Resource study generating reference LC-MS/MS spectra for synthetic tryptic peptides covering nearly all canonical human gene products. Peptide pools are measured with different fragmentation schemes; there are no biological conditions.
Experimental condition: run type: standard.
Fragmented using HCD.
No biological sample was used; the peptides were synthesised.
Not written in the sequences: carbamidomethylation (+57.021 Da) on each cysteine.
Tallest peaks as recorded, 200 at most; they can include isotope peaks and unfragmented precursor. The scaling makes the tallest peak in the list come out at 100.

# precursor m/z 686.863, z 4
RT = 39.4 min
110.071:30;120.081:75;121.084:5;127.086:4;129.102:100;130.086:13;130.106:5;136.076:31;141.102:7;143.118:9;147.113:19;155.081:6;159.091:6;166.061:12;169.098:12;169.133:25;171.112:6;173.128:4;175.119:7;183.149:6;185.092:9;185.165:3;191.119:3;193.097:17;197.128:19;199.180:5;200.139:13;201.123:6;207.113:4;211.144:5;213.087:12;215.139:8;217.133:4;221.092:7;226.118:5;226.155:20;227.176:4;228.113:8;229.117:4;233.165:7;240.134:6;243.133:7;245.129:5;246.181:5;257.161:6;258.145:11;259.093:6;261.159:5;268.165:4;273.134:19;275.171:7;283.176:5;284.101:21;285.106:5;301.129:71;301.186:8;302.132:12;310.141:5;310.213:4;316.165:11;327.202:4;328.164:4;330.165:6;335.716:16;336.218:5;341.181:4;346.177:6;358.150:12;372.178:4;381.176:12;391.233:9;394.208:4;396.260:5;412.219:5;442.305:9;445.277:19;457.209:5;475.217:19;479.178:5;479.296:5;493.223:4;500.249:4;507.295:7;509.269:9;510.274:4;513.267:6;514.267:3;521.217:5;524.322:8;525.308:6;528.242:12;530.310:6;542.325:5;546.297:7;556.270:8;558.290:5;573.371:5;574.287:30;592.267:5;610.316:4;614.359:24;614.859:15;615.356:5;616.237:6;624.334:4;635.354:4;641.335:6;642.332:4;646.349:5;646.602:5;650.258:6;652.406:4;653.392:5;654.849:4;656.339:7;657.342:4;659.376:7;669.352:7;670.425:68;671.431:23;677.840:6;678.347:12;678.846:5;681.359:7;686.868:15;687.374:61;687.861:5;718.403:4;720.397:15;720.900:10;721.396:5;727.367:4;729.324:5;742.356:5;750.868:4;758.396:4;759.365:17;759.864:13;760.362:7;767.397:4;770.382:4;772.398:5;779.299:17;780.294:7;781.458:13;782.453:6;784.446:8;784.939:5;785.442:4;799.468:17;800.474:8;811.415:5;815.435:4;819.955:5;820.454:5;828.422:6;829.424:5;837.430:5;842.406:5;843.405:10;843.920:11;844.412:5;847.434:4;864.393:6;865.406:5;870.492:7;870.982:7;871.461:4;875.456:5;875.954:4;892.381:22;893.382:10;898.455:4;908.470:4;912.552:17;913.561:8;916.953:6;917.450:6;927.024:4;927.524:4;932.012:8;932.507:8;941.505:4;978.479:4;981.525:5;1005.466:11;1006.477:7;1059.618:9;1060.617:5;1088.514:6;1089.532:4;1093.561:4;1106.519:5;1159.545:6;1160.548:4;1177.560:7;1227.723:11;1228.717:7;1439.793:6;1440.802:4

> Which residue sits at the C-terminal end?
Lysine, K.

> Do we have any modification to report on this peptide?
No, none to report.

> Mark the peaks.
147.113 [y1], 275.171 [y2], 445.277 [y4], 573.371 [y5], 670.425 [y6], 335.716 [y6^2], 799.468 [y7], 912.552 [y8], 1059.618 [y9], 530.310 [y9^2], 1227.723 [y11], 614.359 [y11^2], 1439.793 [y13], 720.397 [y13^2], 784.446 [y14^2], 819.955 [y15^2], 870.492 [y16^2], 927.024 [y17^2], 815.435 [y22^3], 301.129 [b2], 358.150 [b3], 521.217 [b4], 650.258 [b5], 779.299 [b6], 892.381 [b7], 1005.466 [b8], 1106.519 [b9], 1177.560 [b10], 759.365 [b13^2], 843.405 [b15^2], 916.953 [b16^2], 767.397 [b20^3], 129.102 [y1-H2O], 130.086 [y1-NH3], 257.161 [y2-H2O], 258.145 [y2-NH3], 653.392 [y6-NH3], 327.202 [y6-NH3^2], 781.458 [y7-H2O], 391.233 [y7-H2O^2], 1088.514 [b9-H2O], 1159.545 [b10-H2O], 273.134 [a2], 864.393 [a7], 141.102 [internal PA-CO], 143.118 [internal GI-CO], 169.098 [internal PA], 171.112 [internal GI], 185.092 [internal PD-CO], 193.097 [internal GY-CO], 197.128 [internal LT-H2O], 199.180 [internal LL-CO], 200.139 [internal AK], 213.087 [internal PD], 215.139 [internal LT], 221.092 [internal GY], 226.155 [internal KP], 227.176 [internal LL], 233.165 [internal FI-CO], 243.133 [internal EL], 259.093 [internal EE], 261.159 [internal FI], 283.176 [internal PKG], 301.186 [internal TAK], 310.141 [internal PDP], 316.165 [internal PAF], 341.181 [internal KPD], 372.178 [internal EEL], 381.176 [internal PDPA], 396.260 [internal PKGI], 412.219 [internal AKPD], 479.178 [internal GYEE], 524.322 [internal PKGIQ], 528.242 [internal PDPAF], 558.290 [internal PAFIE], 110.071 [Imm-H], 120.081 [Imm-F], 136.076 [Imm-Y], 121.084 [Imm-F iso1], 130.106 [y1-H2O iso1], 302.132 [b2 iso1], 336.218 [y6^2 iso1], 614.859 [y11^2 iso1], 615.356 [y11^2 iso2], 671.431 [y6 iso1], 720.900 [y13^2 iso1], 721.396 [y13^2 iso2], 759.864 [b13^2 iso1], 760.362 [b13^2 iso2], 800.474 [y7 iso1], 820.454 [y15^2 iso1], 893.382 [b7 iso1], 913.561 [y8 iso1], 917.450 [b16^2 iso1], 927.524 [y17^2 iso1], 1006.477 [b8 iso1], 1060.617 [y9 iso1], 1160.548 [b10-H2O iso1], 1228.717 [y11 iso1], 1440.802 [y13 iso1]

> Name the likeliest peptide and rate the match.
1. YHGYEELLTAKPDPAFIEPKGIQK - secure, 99%

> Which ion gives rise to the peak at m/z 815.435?
The peak at m/z 815.435 is the ion y22^3, which here means the last 22 residues (GYEELLTAKPDPAFIEPKGIQK), charge 3+.